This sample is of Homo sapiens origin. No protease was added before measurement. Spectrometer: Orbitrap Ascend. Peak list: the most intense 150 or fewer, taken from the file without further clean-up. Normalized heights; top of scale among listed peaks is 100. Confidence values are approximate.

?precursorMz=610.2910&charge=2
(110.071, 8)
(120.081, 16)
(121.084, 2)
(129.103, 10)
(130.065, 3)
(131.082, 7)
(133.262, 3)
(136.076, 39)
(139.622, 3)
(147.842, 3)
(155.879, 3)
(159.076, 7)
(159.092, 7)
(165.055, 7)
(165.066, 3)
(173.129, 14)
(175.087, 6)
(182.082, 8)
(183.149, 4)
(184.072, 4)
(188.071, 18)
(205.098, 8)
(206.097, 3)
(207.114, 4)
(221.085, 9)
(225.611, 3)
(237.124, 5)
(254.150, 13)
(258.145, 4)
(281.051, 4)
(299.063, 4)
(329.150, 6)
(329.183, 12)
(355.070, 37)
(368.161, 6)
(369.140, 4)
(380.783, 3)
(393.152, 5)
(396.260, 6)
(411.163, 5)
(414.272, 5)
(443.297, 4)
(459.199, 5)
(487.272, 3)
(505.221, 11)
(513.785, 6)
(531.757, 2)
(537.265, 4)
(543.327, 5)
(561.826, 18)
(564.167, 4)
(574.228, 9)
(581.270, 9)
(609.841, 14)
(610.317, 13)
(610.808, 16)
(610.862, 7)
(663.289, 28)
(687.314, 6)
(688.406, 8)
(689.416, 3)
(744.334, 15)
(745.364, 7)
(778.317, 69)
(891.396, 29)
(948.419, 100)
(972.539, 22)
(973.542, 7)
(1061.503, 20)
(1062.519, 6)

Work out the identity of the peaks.
- y8, 948.42
- y6, 778.32
- imm Y, 136.08
- y7, 891.40
- y5, 663.29
- y9, 1061.50
- b3-H2O, 254.15
- b4, 329.18
- y3, 505.22
- y1, 205.10
- imm H, 110.07
- imm W, 159.09
- b2, 159.08
- a2, 131.08
- y2, 368.16
- internal DGTH, 411.16
- internal GTHY, 459.20
- internal SLG, 258.15

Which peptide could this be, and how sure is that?
ASLGIDGTHYW
Probability correct: 0.99